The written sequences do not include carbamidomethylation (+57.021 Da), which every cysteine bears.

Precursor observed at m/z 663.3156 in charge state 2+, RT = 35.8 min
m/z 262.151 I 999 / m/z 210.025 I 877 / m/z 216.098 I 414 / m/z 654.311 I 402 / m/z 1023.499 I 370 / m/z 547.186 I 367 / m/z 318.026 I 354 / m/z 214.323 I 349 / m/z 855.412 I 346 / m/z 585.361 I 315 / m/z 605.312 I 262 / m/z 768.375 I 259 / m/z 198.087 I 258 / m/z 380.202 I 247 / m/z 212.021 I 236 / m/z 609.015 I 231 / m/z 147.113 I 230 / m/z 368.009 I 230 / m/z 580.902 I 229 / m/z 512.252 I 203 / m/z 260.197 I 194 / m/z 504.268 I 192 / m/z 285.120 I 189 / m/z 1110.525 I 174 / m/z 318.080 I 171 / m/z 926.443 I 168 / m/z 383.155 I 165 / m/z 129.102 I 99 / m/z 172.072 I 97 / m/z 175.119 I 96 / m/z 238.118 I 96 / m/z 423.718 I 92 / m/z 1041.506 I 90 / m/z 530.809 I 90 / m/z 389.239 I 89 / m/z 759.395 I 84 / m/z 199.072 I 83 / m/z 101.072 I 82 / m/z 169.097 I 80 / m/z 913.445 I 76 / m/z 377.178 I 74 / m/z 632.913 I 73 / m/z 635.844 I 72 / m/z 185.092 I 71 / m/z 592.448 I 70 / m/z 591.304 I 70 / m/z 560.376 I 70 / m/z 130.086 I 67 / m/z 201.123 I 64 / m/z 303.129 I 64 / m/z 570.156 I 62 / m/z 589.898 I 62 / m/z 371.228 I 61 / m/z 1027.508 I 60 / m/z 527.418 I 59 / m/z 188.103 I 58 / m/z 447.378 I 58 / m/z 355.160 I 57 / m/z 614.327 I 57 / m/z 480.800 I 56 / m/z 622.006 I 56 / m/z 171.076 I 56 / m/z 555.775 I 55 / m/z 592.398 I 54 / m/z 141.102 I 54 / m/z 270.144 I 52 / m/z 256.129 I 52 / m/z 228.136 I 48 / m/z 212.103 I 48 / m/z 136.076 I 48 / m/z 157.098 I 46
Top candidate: QSSPASYTN[+0.9840]ELK
Confidence in the match: very high
Matched intensity: 41%
Bond coverage: 10 of 11
Taxon: Mus musculus
Observed mass: 1324.617 Da
Order taken from the database: Q1-S2
Matched peaks: [(101.072, "a1"), (129.102, "y1-18"), (130.086, "y1-17"), (136.076, "Y immonium"), (147.113, "y1"), (188.103, "a2"), (198.087, "b2-18"), (199.072, "b2-17"), (216.098, "b2"), (238.118, "internal-SPA-18"), (256.129, "internal-SPA"), (260.197, "y2"), (285.120, "b3-18"), (303.129, "b3"), (371.228, "y3-18"), (383.155, "b4-17"), (389.239, "y3"), (504.268, "y4"), (512.252, "y9(2+)"), (555.775, "y10(2+)"), (605.312, "y5"), (654.311, "parent-18(2+)"), (768.375, "y6"), (855.412, "y7"), (926.443, "y8"), (1023.499, "y9"), (1110.525, "y10")]

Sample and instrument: The material is from Mus musculus. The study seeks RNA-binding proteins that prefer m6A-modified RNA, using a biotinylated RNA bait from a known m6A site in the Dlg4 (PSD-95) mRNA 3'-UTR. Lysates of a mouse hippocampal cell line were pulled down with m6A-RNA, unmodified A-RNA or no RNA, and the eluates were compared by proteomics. Recorded for this sample: strain: mHippoE-2; material: hippocampal cell line lysate; extract: RNA pulldown, streptavidin-agarose, biotin elution. Digested with trypsin. The experiment used Q Exactive HF as its mass spectrometer.